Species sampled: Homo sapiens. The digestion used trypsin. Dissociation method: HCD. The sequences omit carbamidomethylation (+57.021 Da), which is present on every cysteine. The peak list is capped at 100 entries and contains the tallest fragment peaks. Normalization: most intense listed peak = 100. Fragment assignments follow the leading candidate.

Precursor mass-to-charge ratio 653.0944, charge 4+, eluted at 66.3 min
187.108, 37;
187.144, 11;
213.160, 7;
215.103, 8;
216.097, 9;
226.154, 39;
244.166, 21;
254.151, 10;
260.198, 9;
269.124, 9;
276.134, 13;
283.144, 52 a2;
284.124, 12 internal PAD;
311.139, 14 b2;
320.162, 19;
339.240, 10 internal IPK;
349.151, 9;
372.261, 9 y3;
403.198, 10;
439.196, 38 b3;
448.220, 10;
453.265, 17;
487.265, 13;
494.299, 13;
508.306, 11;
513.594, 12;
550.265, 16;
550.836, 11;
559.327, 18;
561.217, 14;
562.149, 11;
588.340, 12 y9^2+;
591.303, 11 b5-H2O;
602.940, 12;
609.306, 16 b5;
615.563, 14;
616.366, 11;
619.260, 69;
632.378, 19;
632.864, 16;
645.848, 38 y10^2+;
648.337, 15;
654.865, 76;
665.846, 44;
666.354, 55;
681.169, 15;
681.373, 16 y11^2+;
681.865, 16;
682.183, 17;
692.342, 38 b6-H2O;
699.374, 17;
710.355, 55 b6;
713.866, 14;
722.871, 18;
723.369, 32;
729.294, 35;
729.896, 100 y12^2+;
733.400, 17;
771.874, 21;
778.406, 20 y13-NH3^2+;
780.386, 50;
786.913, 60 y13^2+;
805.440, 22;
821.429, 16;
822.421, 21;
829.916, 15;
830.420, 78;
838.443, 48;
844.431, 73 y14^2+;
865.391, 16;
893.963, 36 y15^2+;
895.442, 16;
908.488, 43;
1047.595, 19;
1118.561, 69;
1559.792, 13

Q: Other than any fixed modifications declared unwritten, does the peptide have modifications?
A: No modifications to list.

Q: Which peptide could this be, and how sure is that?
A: YFQIGTIVDNPADFYHSRIPKK
Confidence: very high, 98%